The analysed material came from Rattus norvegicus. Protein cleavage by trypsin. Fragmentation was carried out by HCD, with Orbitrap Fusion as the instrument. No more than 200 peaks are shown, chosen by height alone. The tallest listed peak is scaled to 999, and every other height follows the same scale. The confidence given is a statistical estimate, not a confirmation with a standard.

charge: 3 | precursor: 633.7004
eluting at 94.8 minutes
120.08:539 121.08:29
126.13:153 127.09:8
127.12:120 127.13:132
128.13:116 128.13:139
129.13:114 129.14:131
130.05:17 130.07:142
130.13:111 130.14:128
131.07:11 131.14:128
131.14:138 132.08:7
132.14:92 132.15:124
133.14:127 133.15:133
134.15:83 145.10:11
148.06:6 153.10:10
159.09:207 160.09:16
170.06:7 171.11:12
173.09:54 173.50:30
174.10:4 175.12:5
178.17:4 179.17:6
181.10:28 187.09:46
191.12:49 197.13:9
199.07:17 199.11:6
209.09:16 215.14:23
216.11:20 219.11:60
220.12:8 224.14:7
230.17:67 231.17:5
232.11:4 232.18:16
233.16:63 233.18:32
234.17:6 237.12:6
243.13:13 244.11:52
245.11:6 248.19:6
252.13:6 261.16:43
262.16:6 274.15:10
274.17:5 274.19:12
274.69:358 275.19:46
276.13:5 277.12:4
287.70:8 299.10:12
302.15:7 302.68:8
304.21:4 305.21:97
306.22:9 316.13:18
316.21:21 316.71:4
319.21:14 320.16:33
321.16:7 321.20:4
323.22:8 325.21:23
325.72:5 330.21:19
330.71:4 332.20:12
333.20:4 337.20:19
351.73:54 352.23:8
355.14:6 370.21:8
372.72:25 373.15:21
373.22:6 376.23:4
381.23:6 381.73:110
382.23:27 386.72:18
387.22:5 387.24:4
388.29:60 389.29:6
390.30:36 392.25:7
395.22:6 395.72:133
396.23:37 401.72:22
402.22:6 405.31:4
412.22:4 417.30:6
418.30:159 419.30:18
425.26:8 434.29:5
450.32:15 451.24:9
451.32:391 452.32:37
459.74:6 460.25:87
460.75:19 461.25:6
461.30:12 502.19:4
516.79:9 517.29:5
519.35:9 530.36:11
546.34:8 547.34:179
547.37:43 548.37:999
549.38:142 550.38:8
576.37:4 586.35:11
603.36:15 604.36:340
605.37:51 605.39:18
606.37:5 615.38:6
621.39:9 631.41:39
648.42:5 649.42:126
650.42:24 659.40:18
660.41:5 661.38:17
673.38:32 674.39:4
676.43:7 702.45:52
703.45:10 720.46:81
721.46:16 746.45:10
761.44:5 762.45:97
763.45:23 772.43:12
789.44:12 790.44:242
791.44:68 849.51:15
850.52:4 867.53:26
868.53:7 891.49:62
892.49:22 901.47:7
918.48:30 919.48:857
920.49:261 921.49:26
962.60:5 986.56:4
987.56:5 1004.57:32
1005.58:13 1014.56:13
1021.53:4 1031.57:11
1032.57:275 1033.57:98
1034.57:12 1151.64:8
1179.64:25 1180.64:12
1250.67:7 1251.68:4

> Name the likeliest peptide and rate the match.
[TMTpro]-LEGWELFATPK[TMTpro]
Confidence: 99%

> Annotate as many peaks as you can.
451.32 -> y1, 548.37 -> y2, 274.69 -> y2(2+), 649.42 -> y3, 325.21 -> y3(2+), 720.46 -> y4, 867.53 -> y5, 418.30 -> b1, 547.34 -> b2, 604.36 -> b3, 790.44 -> b4, 919.48 -> b5, 1032.57 -> b6, 1179.64 -> b7, 1250.67 -> b8, 434.29 -> y1-NH3, 530.36 -> y2-H2O, 631.41 -> y3-H2O, 316.21 -> y3-H2O(2+), 702.45 -> y4-H2O, 351.73 -> y4-H2O(2+), 849.51 -> y5-H2O, 425.26 -> y5-H2O(2+), 962.60 -> y6-H2O, 586.35 -> b3-H2O, 772.43 -> b4-H2O, 901.47 -> b5-H2O, 1014.56 -> b6-H2O, 390.30 -> a1, 519.35 -> a2, 576.37 -> a3, 762.45 -> a4, 891.49 -> a5, 1004.57 -> a6, 1151.64 -> a7, 145.10 -> int AT-CO, 171.11 -> int TP-CO, 173.09 -> int AT, 181.10 -> int TP-H2O, 191.12 -> int FA-CO, 199.11 -> int TP, 215.14 -> int EL-CO, 216.11 -> int GW-CO, 219.11 -> int FA, 233.16 -> int LF-CO, 243.13 -> int EL, 244.11 -> int GW, 261.16 -> int LF, 302.15 -> int FAT-H2O, 316.13 -> int WE, 320.16 -> int FAT, 332.20 -> int LFA, 355.14 -> int EGW-H2O, 373.15 -> int EGW, 502.19 -> int EGWE, 120.08 -> Imm-F, 159.09 -> Imm-W, 305.21 -> tag ion, 126.13 -> tag reporter, 127.12 -> tag reporter, 127.13 -> tag reporter, 128.13 -> tag reporter, 128.13 -> tag reporter, 129.13 -> tag reporter, 129.14 -> tag reporter, 130.13 -> tag reporter, 130.14 -> tag reporter, 131.14 -> tag reporter, 131.14 -> tag reporter, 132.14 -> tag reporter, 132.15 -> tag reporter, 133.14 -> tag reporter, 133.15 -> tag reporter, 134.15 -> tag reporter, 121.08 -> Imm-F 13C, 160.09 -> Imm-W 13C, 174.10 -> int AT 13C, 220.12 -> int FA 13C, 234.17 -> int LF-CO 13C, 245.11 -> int GW 13C, 262.16 -> int LF 13C, 275.19 -> y2(2+) 13C, 306.22 -> tag ion 13C, 316.71 -> y3-H2O(2+) 13C, 321.16 -> int FAT 13C, 325.72 -> y3(2+) 13C, 333.20 -> int LFA 13C, 352.23 -> y4-H2O(2+) 13C, 419.30 -> b1 13C, 452.32 -> y1 13C, 549.38 -> y2 13C, 550.38 -> y2 13C2, 605.37 -> b3 13C, 606.37 -> b3 13C2, 650.42 -> y3 13C, 703.45 -> y4-H2O 13C, 721.46 -> y4 13C, 763.45 -> a4 13C, 791.44 -> b4 13C, 850.52 -> y5-H2O 13C, 868.53 -> y5 13C, 892.49 -> a5 13C, 920.49 -> b5 13C, 921.49 -> b5 13C2, 1005.58 -> a6 13C, 1033.57 -> b6 13C, 1034.57 -> b6 13C2, 1180.64 -> b7 13C, 1251.68 -> b8 13C

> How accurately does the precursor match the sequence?
Calculated m/z: 633.7006; error: -0.3 ppm.

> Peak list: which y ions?
y1, y2, y3, y4 and y5.